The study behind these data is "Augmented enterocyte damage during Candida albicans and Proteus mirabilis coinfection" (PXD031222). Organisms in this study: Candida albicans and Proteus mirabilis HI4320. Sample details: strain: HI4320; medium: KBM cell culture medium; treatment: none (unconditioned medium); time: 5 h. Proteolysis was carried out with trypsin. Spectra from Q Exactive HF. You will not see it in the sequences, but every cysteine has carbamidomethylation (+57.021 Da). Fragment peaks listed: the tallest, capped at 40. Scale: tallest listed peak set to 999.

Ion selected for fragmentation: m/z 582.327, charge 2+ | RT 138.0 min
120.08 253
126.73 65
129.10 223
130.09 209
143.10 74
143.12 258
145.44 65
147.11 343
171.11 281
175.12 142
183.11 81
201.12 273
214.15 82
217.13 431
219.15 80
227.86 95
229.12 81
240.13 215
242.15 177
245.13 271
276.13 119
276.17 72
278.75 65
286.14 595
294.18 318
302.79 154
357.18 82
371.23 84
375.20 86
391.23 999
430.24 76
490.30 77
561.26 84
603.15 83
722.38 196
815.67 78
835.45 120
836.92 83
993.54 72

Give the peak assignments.
* 391.23 = y3
* 286.14 = b3
* 217.13 = internal PF-CO
* 147.11 = y1
* 294.18 = y2
* 171.11 = b2
* 201.12 = internal DL-CO
* 245.13 = internal PF
* 143.12 = a2
* 120.08 = immonium F
* 129.10 = y1-H2O
* 130.09 = y1-NH3
* 242.15 = internal LQ
* 276.13 = internal QF
* 375.20 = internal QFV
* 357.18 = internal DLQ
* 214.15 = internal LQ-CO
* 229.12 = internal DL
* 490.30 = y4
* 993.54 = y8

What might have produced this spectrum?
LGDLQFVPFK 99%

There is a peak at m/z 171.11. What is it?
m/z 171.11 is assigned as b2, that is, the first 2 residues (LG), charge 1+.

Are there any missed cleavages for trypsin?
None present.

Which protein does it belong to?
O-antigen chain length determinant (wzz, B4F1Q0, Proteus mirabilis), residues 315 to 324.

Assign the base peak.
The peak at m/z 391.23 is the ion y3, which here means the last 3 residues (PFK), charge 1+.